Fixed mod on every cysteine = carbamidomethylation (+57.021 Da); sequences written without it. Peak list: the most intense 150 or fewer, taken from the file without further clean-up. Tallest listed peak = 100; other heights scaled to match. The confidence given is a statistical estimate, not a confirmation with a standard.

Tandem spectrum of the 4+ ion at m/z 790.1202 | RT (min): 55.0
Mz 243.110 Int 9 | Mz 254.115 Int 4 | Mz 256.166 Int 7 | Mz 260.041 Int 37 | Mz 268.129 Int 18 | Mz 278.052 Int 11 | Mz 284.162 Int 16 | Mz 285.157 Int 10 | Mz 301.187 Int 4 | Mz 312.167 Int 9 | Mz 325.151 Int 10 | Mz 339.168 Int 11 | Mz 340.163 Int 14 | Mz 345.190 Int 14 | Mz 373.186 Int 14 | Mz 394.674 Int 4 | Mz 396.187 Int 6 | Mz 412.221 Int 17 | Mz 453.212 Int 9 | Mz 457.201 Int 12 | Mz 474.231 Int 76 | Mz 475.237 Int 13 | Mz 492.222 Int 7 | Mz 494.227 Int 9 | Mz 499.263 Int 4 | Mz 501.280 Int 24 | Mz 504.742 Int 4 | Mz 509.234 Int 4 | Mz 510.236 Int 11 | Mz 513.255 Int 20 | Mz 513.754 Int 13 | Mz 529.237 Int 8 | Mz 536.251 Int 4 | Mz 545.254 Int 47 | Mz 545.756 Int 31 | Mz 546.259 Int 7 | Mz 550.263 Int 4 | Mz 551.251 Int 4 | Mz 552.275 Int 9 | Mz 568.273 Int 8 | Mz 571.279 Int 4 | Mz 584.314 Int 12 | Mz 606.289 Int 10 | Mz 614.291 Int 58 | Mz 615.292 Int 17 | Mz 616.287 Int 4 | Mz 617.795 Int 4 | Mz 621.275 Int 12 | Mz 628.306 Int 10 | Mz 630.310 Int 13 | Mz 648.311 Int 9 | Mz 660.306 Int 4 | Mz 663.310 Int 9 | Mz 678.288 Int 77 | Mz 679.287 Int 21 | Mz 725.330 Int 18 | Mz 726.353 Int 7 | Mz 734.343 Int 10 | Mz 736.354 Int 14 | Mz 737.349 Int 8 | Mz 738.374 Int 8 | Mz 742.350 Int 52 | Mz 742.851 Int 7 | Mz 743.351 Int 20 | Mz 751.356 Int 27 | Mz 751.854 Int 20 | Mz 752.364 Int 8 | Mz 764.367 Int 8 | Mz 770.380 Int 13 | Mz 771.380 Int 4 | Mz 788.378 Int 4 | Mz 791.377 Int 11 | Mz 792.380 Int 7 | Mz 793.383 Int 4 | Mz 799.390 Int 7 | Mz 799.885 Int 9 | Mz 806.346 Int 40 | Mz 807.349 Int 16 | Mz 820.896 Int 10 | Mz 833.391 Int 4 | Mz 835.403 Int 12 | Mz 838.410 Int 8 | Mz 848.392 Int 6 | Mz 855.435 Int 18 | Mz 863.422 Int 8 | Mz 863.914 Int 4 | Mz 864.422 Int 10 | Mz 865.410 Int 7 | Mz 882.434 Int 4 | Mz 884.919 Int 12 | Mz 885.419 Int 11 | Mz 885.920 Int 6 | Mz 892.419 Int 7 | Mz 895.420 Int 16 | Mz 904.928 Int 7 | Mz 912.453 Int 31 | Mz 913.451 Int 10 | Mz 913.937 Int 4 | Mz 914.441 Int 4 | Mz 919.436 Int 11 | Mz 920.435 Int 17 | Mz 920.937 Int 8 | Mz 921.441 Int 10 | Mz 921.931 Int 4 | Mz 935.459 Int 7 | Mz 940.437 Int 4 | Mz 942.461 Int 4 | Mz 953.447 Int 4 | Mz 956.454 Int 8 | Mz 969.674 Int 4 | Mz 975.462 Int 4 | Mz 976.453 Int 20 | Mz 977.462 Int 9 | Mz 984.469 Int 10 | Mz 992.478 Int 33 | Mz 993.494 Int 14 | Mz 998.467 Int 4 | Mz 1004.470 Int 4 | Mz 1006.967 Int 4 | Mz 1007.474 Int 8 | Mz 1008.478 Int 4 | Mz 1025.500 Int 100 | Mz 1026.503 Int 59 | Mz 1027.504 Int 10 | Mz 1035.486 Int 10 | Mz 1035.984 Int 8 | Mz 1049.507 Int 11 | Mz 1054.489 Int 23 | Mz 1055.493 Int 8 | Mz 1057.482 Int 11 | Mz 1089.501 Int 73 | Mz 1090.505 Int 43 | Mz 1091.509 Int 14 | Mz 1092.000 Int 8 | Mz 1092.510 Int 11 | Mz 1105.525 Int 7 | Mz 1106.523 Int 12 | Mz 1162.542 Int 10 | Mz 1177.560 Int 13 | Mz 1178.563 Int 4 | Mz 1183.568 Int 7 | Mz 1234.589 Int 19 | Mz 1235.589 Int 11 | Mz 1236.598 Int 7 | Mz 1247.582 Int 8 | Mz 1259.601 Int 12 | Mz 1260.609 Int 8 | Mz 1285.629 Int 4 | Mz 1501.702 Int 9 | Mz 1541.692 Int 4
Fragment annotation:
m/z 474.231: y4
m/z 621.275: y5
m/z 678.288: y6
m/z 806.346: y7
m/z 919.436: y8
m/z 976.453: y9
m/z 1089.501: y10
m/z 545.254: y10^2
m/z 1247.582: y12
m/z 243.110: b4
m/z 340.163: b5
m/z 453.212: b6
m/z 510.236: b7
m/z 1035.486: b13
m/z 1106.523: b14
m/z 1177.560: b15
m/z 1234.589: b16
m/z 617.795: b16^2
m/z 1501.702: b19
m/z 751.356: b19^2
m/z 799.885: b20^2
m/z 884.919: b22^2
m/z 920.435: b23^2
m/z 984.469: b25^2
m/z 457.201: y4-17
m/z 614.291: y6-64
m/z 394.674: y7-18^2
m/z 855.435: y8-64
m/z 912.453: y9-64
m/z 1025.500: y10-64
m/z 513.255: y10-64^2
m/z 536.251: y10-18^2
m/z 1183.568: y12-64
m/z 1541.692: y16-18
m/z 848.392: y18-18^2
m/z 953.447: y20-18^2
m/z 492.222: b7-18
m/z 742.350: b19-18^2
m/z 975.462: b25-18^2
m/z 312.167: a5
m/z 268.129: GPP(+15.99) internal
m/z 284.162: P(+15.99)GL internal
m/z 325.151: GPP(+15.99)G internal
m/z 339.168: AGPP(+15.99) internal
m/z 412.221: P(+15.99)GLQ internal
m/z 494.227: PP(+15.99)GPE internal
m/z 509.234: P(+15.99)GPP(+15.99)GA internal
m/z 475.237: y4 13C
m/z 513.754: y10-64^2 13C
m/z 545.756: y10^2 13C
m/z 546.259: y10^2 13C2
m/z 615.292: y6-64 13C
m/z 679.287: y6 13C
m/z 742.851: b19-18^2 13C
m/z 751.854: b19^2 13C
m/z 807.349: y7 13C
m/z 885.419: b22^2 13C
m/z 885.920: b22^2 13C2
m/z 913.451: y9-64 13C
m/z 920.937: b23^2 13C
m/z 921.441: b23^2 13C2
m/z 977.462: y9 13C
m/z 1026.503: y10-64 13C
m/z 1027.504: y10-64 13C2
m/z 1090.505: y10 13C
m/z 1091.509: y10 13C2
m/z 1092.510: y10 13C3
m/z 1178.563: b15 13C
m/z 1235.589: b16 13C
m/z 1236.598: b16 13C2
Peptide: GGAGPP(+15.99)GPEGGKGAAGPP(+15.99)GPP(+15.99)GAAGTP(+15.99)GLQGM(+15.99)P(+15.99)GER
Chance of being right: 65%
Neutral mass: 3156.452 Da

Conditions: Taxonomy: Homo sapiens. Cartilage proteins digested with trypsin; peptides trapped and separated on a PepMap C18 nano column (180 min acetonitrile gradient), Q Exactive positive mode DDA top-10; label-free quantification in Proteome Discoverer 2.2. The sample: material: cartilage; clinical group: osteoarthritis. Enzyme used for proteolysis: trypsin. Instrument and fragmentation method: Q Exactive, HCD.